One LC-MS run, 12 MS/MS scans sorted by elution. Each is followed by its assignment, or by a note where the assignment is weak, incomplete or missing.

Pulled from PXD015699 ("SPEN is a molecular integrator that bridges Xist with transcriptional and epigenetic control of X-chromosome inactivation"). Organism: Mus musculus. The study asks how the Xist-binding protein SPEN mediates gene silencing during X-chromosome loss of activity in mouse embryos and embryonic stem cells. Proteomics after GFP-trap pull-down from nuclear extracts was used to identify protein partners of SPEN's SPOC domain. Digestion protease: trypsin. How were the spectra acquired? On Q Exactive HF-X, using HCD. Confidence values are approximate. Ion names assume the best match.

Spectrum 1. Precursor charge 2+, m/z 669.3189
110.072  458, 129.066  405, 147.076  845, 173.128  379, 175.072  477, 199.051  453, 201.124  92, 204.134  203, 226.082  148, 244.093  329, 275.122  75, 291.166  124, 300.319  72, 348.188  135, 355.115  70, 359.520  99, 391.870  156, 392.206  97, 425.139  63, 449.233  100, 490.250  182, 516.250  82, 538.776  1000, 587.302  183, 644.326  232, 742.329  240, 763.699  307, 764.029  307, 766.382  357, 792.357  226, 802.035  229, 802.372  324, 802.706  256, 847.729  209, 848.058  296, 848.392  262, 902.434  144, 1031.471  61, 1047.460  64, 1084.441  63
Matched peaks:
m/z 204.13: y2
m/z 291.17: y3
m/z 348.19: y4
m/z 449.23: y5
m/z 516.25: b4
m/z 587.30: b5
m/z 1047.46: b10
Peptide: RDLMACAQTGSGK
Probability correct: 90%
Other possibilities: none in contention
Modifications: none | Chemical formula: C52H92N18O19S2 | Error: +0.4 ppm | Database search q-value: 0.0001 | Stretches of unproven order: R1-M4, C6-Q8, G12-K13

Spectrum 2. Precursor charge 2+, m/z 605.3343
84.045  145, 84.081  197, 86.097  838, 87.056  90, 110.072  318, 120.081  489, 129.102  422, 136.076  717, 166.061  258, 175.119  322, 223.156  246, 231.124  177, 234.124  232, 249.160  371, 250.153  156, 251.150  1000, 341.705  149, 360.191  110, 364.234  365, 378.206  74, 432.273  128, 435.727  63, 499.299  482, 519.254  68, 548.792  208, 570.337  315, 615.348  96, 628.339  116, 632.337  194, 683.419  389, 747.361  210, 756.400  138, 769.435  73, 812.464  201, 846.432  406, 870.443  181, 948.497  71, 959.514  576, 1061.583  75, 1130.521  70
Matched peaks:
m/z 175.12: y1
m/z 519.25: y5
m/z 632.34: y6
m/z 747.36: y7
m/z 846.43: y8
m/z 959.51: y9
m/z 548.79: y10++
m/z 251.15: b2
m/z 364.23: b3
m/z 223.16: a2
m/z 84.05: Imm-E-H2O
m/z 86.10: Imm-L/I
m/z 110.07: Imm-H
Peptide: LHLVDLAGSER
Probability correct: 98%
Other possibilities: none in contention
Modifications: none | Chemical formula: C52H88N16O17 | Error: +2.2 ppm | Stretches of unproven order: A7-E10

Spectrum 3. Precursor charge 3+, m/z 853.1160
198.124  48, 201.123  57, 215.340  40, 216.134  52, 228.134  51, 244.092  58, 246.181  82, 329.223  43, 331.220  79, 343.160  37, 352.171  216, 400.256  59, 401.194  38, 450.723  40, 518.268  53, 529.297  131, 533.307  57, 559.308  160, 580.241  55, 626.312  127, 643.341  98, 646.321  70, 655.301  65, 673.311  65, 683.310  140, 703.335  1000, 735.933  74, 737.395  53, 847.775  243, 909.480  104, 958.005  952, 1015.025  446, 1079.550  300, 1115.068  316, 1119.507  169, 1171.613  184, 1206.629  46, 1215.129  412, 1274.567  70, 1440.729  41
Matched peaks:
m/z 331.22: y2
m/z 559.31: y9++
m/z 737.40: y12++
m/z 909.48: y16++
m/z 958.01: y17++
m/z 1015.03: y18++
m/z 1079.55: y19++
m/z 1115.07: y20++
m/z 1171.61: y21++
m/z 1215.13: y22++
m/z 216.13: b2
m/z 400.26: b4
m/z 529.30: b5
m/z 643.34: b6
m/z 1440.73: b14
m/z 198.12: b2-H2O
m/z 626.31: b6-NH3
m/z 201.12: int SL
m/z 228.13: int VQ
m/z 244.09: int EN
Peptide: KSLAENPSGSLVQEPFQLATERR
Probability correct: 90%
Other possibilities: none in contention
Modifications: none | Chemical formula: C110H181N33O37 | Error: -1.3 ppm | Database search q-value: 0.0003 | Organism: Mus musculus | Stretches of unproven order: S8-L11, V12-E14, P15-E21

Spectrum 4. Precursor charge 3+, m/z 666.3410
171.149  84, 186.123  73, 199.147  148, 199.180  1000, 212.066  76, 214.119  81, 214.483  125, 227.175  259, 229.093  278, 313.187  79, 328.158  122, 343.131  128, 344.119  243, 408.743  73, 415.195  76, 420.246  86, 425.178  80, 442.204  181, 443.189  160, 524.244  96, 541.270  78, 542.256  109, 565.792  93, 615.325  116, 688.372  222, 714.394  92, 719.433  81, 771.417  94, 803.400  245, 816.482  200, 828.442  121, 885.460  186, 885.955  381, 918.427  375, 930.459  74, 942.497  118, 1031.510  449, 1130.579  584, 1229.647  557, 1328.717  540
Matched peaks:
m/z 420.25: y4
m/z 719.43: y7
m/z 816.48: y8
m/z 408.74: y8++
Peptide: ASLTTPGSEYSSPSVISVSK
Probability correct: 60%
Other possibilities: anything else (40%)

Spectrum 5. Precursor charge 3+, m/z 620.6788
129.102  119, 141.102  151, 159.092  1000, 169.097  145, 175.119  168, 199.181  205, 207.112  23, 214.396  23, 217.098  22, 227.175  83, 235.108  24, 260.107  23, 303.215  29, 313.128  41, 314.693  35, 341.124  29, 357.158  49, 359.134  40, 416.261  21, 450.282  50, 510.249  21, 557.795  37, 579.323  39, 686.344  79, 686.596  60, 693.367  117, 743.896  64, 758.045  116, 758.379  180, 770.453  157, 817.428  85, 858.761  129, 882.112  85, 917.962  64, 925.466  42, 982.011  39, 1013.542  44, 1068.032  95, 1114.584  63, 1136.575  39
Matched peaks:
m/z 175.12: y1
m/z 416.26: y3
m/z 770.45: y6
m/z 1013.54: y8
m/z 1114.58: y9
m/z 557.80: y9++
m/z 743.90: y13++
m/z 817.43: y14++
m/z 227.18: b2
m/z 199.18: a2
Peptide: LLFSATLTQDPEKLQR
Probability correct: 90%
Other possibilities: none in contention
Modifications: none | Chemical formula: C83H138N22O26 | Error: -0.4 ppm | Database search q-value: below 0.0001 | Organism: Mus musculus | Stretches of unproven order: S4-L7, Q9-D10, P11-K13, L14-Q15

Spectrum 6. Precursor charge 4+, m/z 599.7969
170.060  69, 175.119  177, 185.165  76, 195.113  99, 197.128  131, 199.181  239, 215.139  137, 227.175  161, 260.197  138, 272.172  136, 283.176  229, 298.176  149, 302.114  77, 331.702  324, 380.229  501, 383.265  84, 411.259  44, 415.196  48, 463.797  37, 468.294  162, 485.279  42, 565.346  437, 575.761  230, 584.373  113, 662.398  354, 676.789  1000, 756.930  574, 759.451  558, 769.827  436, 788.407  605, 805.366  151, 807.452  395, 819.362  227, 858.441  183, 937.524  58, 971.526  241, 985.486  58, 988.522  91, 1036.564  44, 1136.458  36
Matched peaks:
m/z 175.12: y1
m/z 468.29: y4
m/z 565.35: y5
m/z 283.18: y5++
m/z 662.40: y6
m/z 331.70: y6++
m/z 759.45: y7
m/z 380.23: y7++
m/z 575.76: b9++
m/z 676.79: b11++
m/z 769.83: b12++
m/z 819.36: b13++
m/z 195.11: int PP
m/z 197.13: int VP
m/z 302.11: int DW
Peptide: DRDRDLYTDSDWVPPPPPVR
Probability correct: 90%
Other possibilities: none in contention
Modifications: none | Chemical formula: C106H158N30O34 | Error: +1.2 ppm | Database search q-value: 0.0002 | Organism: Mus musculus | Stretches of unproven order: D1-D9, S10-D11, P17-V19

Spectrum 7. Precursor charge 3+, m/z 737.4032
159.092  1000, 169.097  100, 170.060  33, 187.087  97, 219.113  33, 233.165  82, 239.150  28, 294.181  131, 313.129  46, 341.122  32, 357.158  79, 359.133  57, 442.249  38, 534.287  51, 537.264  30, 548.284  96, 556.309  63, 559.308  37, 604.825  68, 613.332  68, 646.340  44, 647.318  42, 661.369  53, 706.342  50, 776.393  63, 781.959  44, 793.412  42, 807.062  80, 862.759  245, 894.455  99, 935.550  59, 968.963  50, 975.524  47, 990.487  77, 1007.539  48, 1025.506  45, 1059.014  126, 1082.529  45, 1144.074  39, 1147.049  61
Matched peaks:
m/z 556.31: y6
m/z 613.33: y7
m/z 776.39: y8
m/z 975.52: y18++
m/z 548.28: b9++
m/z 604.83: b10++
m/z 661.37: b11++
m/z 233.17: a2
Peptide: FISEDRLPHLLLYGPPGTGK
Probability correct: 90%
Other possibilities: none in contention
Modifications: none | Chemical formula: C103H160N26O28 | Error: -0.8 ppm | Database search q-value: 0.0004 | Organism: Mus musculus | Stretches of unproven order: F1-I2, S3-H9, P15-K20
Apparently also in the isolation window: FASYLTFSPSEVK, 2+, precursor 738.37. Ions: b2 219.11, y5 559.31, y6 646.34, y7 793.41, y8 894.46, y9 1007.54

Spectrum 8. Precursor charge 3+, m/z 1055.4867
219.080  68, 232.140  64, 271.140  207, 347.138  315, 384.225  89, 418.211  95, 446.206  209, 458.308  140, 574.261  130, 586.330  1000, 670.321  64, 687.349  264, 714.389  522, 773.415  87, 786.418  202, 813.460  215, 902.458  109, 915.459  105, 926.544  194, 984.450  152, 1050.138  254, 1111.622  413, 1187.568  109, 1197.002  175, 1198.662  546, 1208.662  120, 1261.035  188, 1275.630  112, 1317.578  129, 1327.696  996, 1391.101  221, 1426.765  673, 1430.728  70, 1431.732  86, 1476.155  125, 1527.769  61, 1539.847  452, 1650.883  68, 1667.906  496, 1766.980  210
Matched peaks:
m/z 232.14: y2
m/z 458.31: y4
m/z 773.42: y7
m/z 902.46: y8
m/z 1197.00: y20++
m/z 1261.04: y21++
m/z 1317.58: y22++
m/z 1391.10: y23++
m/z 1476.16: y25++
m/z 984.45: y25+++
m/z 271.14: b3
m/z 384.23: b4
Peptide: NVGIFLKNEDDEEEEEEKDEAEDLLGR
Probability correct: 90%
Other possibilities: none in contention
Modifications: none | Chemical formula: C132H206N34O56 | Error: +2.1 ppm | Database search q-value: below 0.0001 | Stretches of unproven order: N1-V2, N8-D19, A21-D23, G26-R27

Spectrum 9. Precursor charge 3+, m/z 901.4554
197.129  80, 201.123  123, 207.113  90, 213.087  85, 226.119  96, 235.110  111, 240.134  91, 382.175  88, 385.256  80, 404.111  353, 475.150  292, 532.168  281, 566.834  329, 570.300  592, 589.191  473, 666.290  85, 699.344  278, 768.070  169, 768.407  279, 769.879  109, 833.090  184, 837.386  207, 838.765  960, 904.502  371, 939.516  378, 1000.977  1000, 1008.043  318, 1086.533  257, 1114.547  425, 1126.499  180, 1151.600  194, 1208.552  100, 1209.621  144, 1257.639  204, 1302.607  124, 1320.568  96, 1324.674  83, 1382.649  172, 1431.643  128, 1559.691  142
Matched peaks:
m/z 566.83: y10++
m/z 939.52: y17++
m/z 1008.04: y18++
m/z 1151.60: y21++
m/z 1257.64: y23++
m/z 838.77: y23+++
Peptide: STPDGTEHGEFLALDLGGTNFRVLR
Probability correct: 60%
Other possibilities: anything else (40%)

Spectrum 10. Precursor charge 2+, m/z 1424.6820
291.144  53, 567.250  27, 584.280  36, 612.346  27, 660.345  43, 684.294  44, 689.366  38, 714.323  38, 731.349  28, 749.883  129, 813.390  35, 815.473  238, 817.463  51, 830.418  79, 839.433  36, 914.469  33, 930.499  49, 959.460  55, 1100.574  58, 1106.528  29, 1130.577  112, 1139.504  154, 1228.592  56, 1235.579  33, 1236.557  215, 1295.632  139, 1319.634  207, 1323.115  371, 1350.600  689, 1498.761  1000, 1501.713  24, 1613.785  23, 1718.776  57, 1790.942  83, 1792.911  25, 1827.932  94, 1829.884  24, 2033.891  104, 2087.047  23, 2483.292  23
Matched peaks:
m/z 815.47: y8
m/z 930.50: y9
m/z 1130.58: y11
m/z 1498.76: y14
m/z 749.88: y14++
m/z 1613.79: y15
m/z 584.28: b6
m/z 731.35: b7
m/z 830.42: b8
m/z 959.46: b9
m/z 1106.53: b10
m/z 1235.58: b11
m/z 1350.60: b12
m/z 1718.78: b15
m/z 2033.89: b18
m/z 1323.12: b24++
m/z 291.14: b3-H2O
m/z 567.25: b6-NH3
m/z 714.32: b7-NH3
m/z 813.39: b8-NH3
m/z 684.29: int PRDAED
Peptide: NPPGFAFVEFEDPRDAEDAVRGLDGK
Probability correct: 90%
Other possibilities: none in contention
Modifications: none | Chemical formula: C126H186N34O42 | Error: +1.1 ppm | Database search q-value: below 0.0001 | Organism: Mus musculus | Stretches of unproven order: N1-A6, P13-D15, A16-E17, A19-D24, G25-K26

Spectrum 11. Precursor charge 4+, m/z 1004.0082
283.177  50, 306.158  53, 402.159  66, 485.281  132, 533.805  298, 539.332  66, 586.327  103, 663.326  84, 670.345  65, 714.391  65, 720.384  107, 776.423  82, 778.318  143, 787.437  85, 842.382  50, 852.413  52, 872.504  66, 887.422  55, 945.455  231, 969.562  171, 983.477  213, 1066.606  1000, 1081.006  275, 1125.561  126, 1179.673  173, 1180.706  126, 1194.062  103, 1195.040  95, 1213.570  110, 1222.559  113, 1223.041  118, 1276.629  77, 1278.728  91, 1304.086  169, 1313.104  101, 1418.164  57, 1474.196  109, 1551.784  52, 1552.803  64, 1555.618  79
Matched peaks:
m/z 872.50: y8
m/z 969.56: y9
m/z 485.28: y9++
m/z 1066.61: y10
m/z 533.81: y10++
m/z 1179.67: y11
m/z 663.33: b11++
m/z 1081.01: b18++
m/z 1194.06: b20++
m/z 1222.56: b21++
m/z 1304.09: b22++
m/z 945.46: b24+++
m/z 1474.20: b25++
m/z 1213.57: b21-H2O++
Peptide: EIDERNRPLSDEELDAMFPEGYKVLPPPAGYVPIR
Probability correct: 90%
Other possibilities: none in contention
Modifications: none | Chemical formula: C180H278N46O56S | Error: -0.1 ppm | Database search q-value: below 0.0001 | Organism: Mus musculus | Stretches of unproven order: E1-D11, E12-F18, P19-E20, K23-V24, P28-R35

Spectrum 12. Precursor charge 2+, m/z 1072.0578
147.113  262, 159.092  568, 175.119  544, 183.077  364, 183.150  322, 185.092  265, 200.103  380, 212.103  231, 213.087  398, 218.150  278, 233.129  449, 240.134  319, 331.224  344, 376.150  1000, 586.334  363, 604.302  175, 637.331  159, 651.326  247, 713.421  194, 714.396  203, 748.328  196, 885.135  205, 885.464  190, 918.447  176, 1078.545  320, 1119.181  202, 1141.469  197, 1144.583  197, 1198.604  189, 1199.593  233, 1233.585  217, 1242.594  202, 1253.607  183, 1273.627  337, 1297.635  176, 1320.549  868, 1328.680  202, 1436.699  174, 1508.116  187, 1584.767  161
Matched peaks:
m/z 147.11: y1
m/z 218.15: y2
m/z 1144.58: b9
m/z 1273.63: b10
m/z 637.33: b10++
m/z 1436.70: b11
Peptide: IFRELEQEVEYFTGALAK
Probability correct: 90%
Other possibilities: none in contention
Modifications: none | Chemical formula: C99H151N23O30 | Error: +0.6 ppm | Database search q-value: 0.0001 | Organism: Mus musculus | Stretches of unproven order: I1-V9, F12-L16